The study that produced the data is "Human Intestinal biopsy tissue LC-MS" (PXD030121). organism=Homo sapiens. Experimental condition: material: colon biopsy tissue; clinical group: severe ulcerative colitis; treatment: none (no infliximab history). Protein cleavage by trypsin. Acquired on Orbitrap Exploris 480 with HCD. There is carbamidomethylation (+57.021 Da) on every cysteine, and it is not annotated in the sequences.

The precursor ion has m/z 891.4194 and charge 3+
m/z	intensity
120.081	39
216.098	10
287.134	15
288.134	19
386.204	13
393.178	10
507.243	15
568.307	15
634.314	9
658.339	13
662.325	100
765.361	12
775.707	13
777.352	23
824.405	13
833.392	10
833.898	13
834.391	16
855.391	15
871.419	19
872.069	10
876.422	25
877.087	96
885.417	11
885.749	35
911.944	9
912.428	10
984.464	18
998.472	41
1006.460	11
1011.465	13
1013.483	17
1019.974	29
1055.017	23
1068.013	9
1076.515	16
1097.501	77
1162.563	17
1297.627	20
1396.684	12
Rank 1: no confident match